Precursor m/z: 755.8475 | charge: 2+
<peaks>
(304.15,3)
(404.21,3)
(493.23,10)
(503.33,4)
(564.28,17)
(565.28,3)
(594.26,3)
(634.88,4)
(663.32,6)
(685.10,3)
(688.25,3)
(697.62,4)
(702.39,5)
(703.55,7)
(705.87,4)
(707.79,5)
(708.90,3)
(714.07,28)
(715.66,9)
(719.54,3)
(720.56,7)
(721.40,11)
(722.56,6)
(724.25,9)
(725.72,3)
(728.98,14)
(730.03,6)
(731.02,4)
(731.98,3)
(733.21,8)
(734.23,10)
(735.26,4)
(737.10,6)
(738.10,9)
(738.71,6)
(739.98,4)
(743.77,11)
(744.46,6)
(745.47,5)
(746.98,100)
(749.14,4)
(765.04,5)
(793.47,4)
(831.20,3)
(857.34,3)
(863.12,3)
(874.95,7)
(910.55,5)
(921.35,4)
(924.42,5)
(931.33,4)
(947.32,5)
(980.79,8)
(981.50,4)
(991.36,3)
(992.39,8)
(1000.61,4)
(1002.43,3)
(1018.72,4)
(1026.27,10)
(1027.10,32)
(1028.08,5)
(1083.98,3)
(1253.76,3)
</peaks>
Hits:
* QENFAEEVAAQM(+15.99)K | 99%
Modified residues: oxidation on M12
Chemical formula: C63H99N17O24S
Calculated mass: 1509.6770 Da
Precursor mass error: +2.3 ppm
Matched intensity: 33%
Cleavages seen: 5 of 12
Species: Eubacterium limosum
Stretches of unproven order: Q1-F4, A10-K13
Annotation:
mz,ion
404.21,y3-H2O+
493.23,y4+
564.28,y5+
565.28,y5+ iso1
663.32,y6+
702.39,b6-NH3+
746.98,p-H2O++
831.20,b7-NH3+
921.35,y8+
947.32,b8+
992.39,y9+

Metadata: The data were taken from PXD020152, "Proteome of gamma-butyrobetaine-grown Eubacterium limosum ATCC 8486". Derived from Eubacterium limosum. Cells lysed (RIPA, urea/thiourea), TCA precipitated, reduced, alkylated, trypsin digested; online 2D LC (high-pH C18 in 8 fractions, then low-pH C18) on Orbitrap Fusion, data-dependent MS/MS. Sample details: strain: ATCC 8486; genome: CP019962.1; material: cells; treatment: gamma-butyrobetaine as growth substrate; dose: 50 mM; medium: defined anaerobic low salt medium. The enzyme used for digestion was trypsin. Instrument = Orbitrap Fusion. Fragment tolerance: 0.5 m/z.